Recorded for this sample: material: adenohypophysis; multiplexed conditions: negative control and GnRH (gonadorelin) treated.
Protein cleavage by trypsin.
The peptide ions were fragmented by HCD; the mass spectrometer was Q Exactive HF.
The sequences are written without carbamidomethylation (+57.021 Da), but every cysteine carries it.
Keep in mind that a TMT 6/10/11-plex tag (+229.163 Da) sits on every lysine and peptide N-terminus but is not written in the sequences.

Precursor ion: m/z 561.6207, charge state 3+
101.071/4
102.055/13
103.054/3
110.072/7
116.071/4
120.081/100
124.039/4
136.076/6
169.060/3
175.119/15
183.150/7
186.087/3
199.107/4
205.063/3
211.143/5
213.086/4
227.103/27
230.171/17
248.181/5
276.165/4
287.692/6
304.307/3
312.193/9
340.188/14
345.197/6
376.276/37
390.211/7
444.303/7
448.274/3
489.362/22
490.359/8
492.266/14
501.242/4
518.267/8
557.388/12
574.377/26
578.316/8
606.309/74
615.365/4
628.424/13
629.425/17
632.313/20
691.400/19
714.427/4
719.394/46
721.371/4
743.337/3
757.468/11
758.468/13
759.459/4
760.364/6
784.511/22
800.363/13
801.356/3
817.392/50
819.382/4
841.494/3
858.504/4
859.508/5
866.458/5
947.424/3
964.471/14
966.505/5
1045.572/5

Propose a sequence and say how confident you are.
1. DFNLFGQNQNTR (confidence 99%)

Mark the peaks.
175.119: y_1 +R; 276.165: y_2 +T; 390.211: y_3 +N; 518.267: y_4 +Q; 632.313: y_5 +N; 760.364: y_6 +Q; 817.392: y_7 +G; 964.471: y_8 +F; 345.197: b_1 +D; 492.266: b_2 +F; 606.309: b_3 +N; 719.394: b_4 +L; 866.458: b_5 +F; 501.242: y_4-NH3; 743.337: y_6-NH3; 800.363: y_7-NH3; 947.424: y_8-NH3; 578.316: a_3; 691.400: a_4; 186.087: int. GQ; 101.071: imm Q; 120.081: imm F; 230.171: whole tag

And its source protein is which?
DnaJ homolog subfamily B member 9 (Dnajb9, P97554), residues 121 to 132.

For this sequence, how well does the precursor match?
Since the calculated m/z is 561.6198, the error works out to +1.6 ppm.

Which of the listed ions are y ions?
y1, y2, y3, y4, y5, y6, y7 and y8.